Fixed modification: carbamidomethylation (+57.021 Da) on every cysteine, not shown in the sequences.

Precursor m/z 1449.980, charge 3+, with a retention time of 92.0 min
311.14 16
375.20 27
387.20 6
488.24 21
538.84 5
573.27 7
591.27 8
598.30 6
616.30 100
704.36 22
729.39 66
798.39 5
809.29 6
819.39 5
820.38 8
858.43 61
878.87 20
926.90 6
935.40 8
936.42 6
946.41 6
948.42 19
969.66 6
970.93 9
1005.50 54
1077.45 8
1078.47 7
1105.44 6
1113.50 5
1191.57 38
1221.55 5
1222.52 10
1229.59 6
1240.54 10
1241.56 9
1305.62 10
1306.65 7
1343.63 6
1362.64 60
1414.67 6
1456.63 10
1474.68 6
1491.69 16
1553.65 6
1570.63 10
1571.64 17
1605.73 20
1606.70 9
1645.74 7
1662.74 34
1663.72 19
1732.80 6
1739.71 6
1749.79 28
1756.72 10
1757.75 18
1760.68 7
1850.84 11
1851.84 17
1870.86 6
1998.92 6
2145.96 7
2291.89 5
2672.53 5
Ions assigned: 387.20 (y3 +DPR); 488.24 (y4 +T); 616.30 (y5 +Q); 729.39 (y6 +I); 858.43 (y7 +E); 1005.50 (y8 +F); 1191.57 (y9 +W); 1305.62 (y10 +N); 1362.64 (y11 +G); 1491.69 (y12 +E); 1605.73 (y13 +N); 1662.74 (y14 +G); 1749.79 (y15 +S); 1850.84 (y16 +T); 375.20 (b3 +FQV); 591.27 (b5 +TD); 704.36 (b6 +L); 819.39 (b7 +D); 948.42 (b8 +E); 1077.45 (b9 +E); 1240.54 (b10 +Y); 1456.63 (b12 +TD); 1570.63 (b13 +N); 1756.72 (b14 +W); 598.30 (y5-H2O); 1474.68 (y12-NH3); 1645.74 (y14-NH3); 573.27 (b5-H2O); 1222.52 (b10-H2O); 1553.65 (b13-NH3); 1739.71 (b14-NH3); 1851.84 (b15-H2O); 311.14 (YF internal); 820.38 (b7 iso1); 1571.64 (b13 iso1)
ID: FQVTDLDEEYTDNWLAVYFFTSGNEGNWFEIQTDPR at M+1
Reliability: weak
Other possibilities: FQVTDLDEEYTDNWLAVYFFTSGN[Deamidated]EGNWFEIQTDPR - very weak
Either deamidation, or the instrument picked a heavier isotope.
Protein: Desmoglein-3 (DSG3, P32926)

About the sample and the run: Source species: Homo sapiens. Serum autoantibodies from pemphigus patients were affinity-purified on the autoantigen desmoglein, and the bound and unbound antibody fractions were sequenced by mass spectrometry. The aim was to define the clonal diversity and variable gene usage of the serum autoantibody response and compare it with genetic (phage display) data. Some patients were sampled repeatedly over years to follow clonal dynamics. Sample details: material: serum antibodies; extract: desmoglein affinity-purified (bound) fraction; method: LC-MS/MS, Q Exactive Plus. The proteins were cleaved with trypsin. Fragmentation by HCD.